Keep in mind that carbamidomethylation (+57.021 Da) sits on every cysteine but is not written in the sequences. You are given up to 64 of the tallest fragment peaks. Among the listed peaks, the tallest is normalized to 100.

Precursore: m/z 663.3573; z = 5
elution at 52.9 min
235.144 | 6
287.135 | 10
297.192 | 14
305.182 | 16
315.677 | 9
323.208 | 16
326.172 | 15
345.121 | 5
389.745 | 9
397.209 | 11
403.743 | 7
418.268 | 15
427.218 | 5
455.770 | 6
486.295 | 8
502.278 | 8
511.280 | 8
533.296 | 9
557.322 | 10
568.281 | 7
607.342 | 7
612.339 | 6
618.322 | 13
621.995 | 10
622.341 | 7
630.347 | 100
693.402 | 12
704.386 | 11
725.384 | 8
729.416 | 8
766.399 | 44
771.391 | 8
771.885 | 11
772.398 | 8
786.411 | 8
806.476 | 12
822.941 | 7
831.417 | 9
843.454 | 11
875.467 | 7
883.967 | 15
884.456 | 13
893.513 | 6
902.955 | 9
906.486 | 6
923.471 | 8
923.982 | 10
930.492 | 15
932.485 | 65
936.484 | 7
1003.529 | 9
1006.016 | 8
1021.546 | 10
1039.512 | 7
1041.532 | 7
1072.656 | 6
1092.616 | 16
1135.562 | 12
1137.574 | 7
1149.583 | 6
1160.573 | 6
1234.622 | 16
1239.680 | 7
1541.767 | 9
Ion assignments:
| m/z | ion |
|---|---|
| 287.135 | internal SQA |
| 297.192 | internal PAK |
| 305.182 | y3 |
| 315.677 | y6(2+) |
| 323.208 | internal PPK |
| 326.172 | internal PLD |
| 397.209 | internal PLDA |
| 418.268 | y4 |
| 427.218 | internal PDLT |
| 533.296 | y5 |
| 557.322 | internal PPKPH |
| 607.342 | b12-18(2+) |
| 612.339 | y6-18 |
| 621.995 | y17(3+) |
| 630.347 | y6 |
| 704.386 | internal PPKPHF |
| 729.416 | y7 |
| 766.399 | y21(3+) |
| 771.391 | y14(2+) |
| 843.454 | y8 |
| 883.967 | y16(2+) |
| 923.471 | y17-18(2+) |
| 923.982 | y17-17(2+) |
| 930.492 | y9 |
| 932.485 | y17(2+) |
| 1003.529 | b28(3+) |
| 1006.016 | y18(2+) |
| 1041.532 | y19(2+) |
| 1160.573 | y11 |
| 1541.767 | y14 |
ID: PLPAKPLDAISQAFPPKPHFTESNVPDLTGK - very likely, 90%
PTMs: none
Theoretical neutral mass: 3311.7554 Da
Intensity explained: 62%
Protein: Oxidoreductase (FUG_LOCUS18660, A0A2H3GMG6)
Location: 2-32
Protein's organism: Gibberella zeae
Residues whose order the peaks leave open: P1-I10, S11-Q12, P16-K17, P18-F20, T21-E22, T29-K31

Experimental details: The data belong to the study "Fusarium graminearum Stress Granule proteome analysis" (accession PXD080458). The sample is from Fusarium graminearum. Sample conditions: extract: stress granule-enriched fraction. Digestion enzyme: trypsin. Instrument = Q Exactive.